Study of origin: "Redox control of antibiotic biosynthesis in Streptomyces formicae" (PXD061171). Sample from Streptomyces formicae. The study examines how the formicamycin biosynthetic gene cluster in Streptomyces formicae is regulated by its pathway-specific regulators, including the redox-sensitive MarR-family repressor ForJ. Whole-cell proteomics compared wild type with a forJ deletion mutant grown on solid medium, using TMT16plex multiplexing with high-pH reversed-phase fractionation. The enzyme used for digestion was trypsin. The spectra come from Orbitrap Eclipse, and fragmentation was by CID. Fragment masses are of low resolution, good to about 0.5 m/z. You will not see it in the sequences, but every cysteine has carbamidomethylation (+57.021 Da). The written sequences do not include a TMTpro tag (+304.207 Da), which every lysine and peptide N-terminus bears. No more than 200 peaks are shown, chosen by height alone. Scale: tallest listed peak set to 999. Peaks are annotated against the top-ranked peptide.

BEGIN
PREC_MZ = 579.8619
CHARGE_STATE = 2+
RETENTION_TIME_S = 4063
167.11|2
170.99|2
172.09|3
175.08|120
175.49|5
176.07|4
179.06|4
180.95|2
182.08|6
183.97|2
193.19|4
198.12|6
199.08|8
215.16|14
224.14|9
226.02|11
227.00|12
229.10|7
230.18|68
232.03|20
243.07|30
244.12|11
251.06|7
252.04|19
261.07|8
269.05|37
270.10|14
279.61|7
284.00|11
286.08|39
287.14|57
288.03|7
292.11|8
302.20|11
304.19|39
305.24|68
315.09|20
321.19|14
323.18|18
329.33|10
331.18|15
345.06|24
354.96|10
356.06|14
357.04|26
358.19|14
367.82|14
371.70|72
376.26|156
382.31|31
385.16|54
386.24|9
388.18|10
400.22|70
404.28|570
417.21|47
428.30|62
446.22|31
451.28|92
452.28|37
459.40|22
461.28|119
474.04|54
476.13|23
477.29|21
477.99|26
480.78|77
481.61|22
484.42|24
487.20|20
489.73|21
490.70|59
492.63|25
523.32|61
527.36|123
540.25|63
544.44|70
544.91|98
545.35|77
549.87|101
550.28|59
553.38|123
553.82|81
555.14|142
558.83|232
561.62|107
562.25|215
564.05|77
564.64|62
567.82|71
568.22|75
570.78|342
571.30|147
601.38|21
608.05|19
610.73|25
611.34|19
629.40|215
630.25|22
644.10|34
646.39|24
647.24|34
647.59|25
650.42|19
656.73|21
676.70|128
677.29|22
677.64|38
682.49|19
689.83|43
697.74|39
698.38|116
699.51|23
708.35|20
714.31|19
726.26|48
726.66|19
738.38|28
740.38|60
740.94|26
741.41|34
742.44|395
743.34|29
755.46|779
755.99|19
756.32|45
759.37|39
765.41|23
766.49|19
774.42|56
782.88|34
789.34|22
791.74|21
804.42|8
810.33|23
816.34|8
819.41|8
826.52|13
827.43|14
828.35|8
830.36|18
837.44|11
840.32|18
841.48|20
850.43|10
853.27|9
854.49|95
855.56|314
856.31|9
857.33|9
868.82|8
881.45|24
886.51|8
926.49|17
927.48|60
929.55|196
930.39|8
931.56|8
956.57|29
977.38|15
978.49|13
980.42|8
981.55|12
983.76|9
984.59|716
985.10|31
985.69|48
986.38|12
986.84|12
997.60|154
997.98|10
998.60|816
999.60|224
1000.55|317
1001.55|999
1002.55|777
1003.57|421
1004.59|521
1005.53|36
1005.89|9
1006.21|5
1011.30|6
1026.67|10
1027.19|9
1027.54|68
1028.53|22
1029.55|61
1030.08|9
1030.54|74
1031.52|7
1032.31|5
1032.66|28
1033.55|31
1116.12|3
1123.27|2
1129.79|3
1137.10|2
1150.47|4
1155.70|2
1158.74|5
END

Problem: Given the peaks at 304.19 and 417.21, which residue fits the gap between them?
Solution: The spacing comes out at 113.02. That corresponds to leucine or isoleucine (L/I), residue mass 113.08.

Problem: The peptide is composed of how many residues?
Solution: A total of 8 residues.

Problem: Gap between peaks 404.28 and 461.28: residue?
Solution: Delta = 57.00; match: glycine (G) (residue mass 57.02).

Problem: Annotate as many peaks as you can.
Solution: 175.08 -> y1+ +R, 304.19 -> y2+ +E, 417.21 -> y3+ +L, 698.38 -> y6+ +PAL, 755.46 -> y7+ +G, 404.28 -> b1+ +V, 461.28 -> b2+ +G, 629.40 -> b4+ +PA, 742.44 -> b5+ +L, 855.56 -> b6+ +L, 984.59 -> b7+ +E, 287.14 -> y2-NH3+, 400.22 -> y3-NH3+, 738.38 -> y7-NH3+, 540.25 -> b3-H2O+, 376.26 -> a1+, 570.78 -> precursor-H2O++, 630.25 -> b4+ isotope, 699.51 -> y6+ isotope, 743.34 -> b5+ isotope

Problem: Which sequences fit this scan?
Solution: VGPALLER
Match confidence: confident
Lower-ranked matches: none found

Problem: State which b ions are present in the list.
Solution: b1, b2, b4, b5, b6 and b7.